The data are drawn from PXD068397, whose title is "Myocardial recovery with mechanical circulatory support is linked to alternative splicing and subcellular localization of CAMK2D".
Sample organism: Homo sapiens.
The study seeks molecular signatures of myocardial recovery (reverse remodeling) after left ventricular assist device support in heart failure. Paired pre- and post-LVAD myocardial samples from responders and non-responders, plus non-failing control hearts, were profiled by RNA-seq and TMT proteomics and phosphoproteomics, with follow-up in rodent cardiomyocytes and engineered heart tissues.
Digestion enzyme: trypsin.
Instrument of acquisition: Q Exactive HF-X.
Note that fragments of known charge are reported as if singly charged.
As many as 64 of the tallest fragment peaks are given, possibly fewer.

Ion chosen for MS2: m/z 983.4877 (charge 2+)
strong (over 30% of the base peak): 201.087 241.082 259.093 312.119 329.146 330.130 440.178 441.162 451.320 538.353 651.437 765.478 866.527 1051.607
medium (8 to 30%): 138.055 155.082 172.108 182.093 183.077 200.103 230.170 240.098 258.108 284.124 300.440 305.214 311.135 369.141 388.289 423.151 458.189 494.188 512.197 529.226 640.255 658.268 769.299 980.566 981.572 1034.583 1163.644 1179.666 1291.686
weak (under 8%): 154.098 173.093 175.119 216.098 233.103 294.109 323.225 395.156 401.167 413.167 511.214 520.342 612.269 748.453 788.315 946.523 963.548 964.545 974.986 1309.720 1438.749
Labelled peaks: {"y(1)+": 451.32, "y(2)+": 538.35, "y(3)+": 651.44, "y(4)+": 765.48, "y(5)+": 866.53, "y(6)+": 980.57, "y(7)+": 1051.61, "y(8)+": 1179.67, "b(2)+": 200.10, "b(3)+": 329.15, "b(4)+": 458.19, "b(5)+": 529.23, "b(6)+": 658.27, "y(2)-H2O+": 520.34, "y(4)-NH3+": 748.45, "y(6)-NH3+": 963.55, "y(7)-NH3+": 1034.58, "y(9)-NH3+": 1291.69, "b(2)-H2O+": 182.09, "b(2)-NH3+": 183.08, "b(3)-H2O+": 311.14, "b(3)-NH3+": 312.12, "b(4)-H2O+": 440.18, "b(4)-NH3+": 441.16, "b(5)-H2O+": 511.21, "b(5)-NH3+": 512.20, "b(6)-H2O+": 640.26, "b(7)-H2O+": 769.30, "a(2)+": 172.11, "int(AE-CO)": 173.09, "int(AE)": 201.09, "int(NT)": 216.10, "int(EQ-H2O)": 240.10, "int(EE-H2O)": 241.08, "int(EQ)": 258.11, "int(EE)": 259.09, "int(AEE)": 330.13, "int(AEEA)": 401.17, "whole tag": 305.21, "y(6)-NH3+ M+1": 964.55, "y(6)+ M+1": 981.57}
Top candidate: QAEEAEEQANTNLSK(tmtpro) (firm)
Modifications: a TMTpro tag on K15 | Chemical formula: C74[13C]7H133N21[15N]2O33 | Calculated mass: 1964.9612 Da | Share of listed intensity explained: 85% | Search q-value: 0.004